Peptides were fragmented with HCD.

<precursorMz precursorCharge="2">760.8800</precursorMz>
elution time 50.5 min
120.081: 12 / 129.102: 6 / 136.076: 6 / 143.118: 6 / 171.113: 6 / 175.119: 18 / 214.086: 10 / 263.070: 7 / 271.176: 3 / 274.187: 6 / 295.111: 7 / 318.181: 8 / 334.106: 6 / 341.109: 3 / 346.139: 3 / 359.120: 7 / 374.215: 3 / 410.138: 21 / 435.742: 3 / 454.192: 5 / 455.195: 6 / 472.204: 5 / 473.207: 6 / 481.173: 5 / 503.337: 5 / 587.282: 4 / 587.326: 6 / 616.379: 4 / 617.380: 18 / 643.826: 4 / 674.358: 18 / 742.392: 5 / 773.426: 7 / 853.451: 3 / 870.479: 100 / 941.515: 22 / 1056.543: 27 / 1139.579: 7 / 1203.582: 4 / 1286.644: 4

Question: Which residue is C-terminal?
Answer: Arginine, i.e. R.

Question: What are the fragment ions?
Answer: 120.08 (imm. F), 143.12 (a2), 171.11 (b2), 175.12 (y1), 263.07 (int. M(ox)D), 295.11 (int. FM(ox)), 318.18 (b3), 334.11 (int. M(ox)DA), 374.22 (y4), 410.14 (int. FM(ox)D), 435.74 (y10(2+)), 481.17 (int. FM(ox)DA), 587.28 (b6-CH4SO), 587.33 (y7), 674.36 (y8), 773.43 (y9), 853.45 (y10-NH3), 870.48 (y10), 941.52 (y11), 1056.54 (y12), 1139.58 (y13-CH4SO), 1203.58 (y13), 1286.64 (y14-CH4SO)

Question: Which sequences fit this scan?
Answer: {"AVFM(ox)DAPVSGGVGAAR": "near certain, 99%"}

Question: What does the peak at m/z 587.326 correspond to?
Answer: Assignment for m/z 587.326: y7, i.e. the last 7 residues (GGVGAAR), charge 1+.

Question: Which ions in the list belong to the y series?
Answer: y1, y4, y7, y8, y9, y10, y11, y12 and y13.

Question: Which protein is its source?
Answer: 3-hydroxyisobutyrate dehydrogenase, mitochondrial (HIBADH, P31937), residues 152 to 167.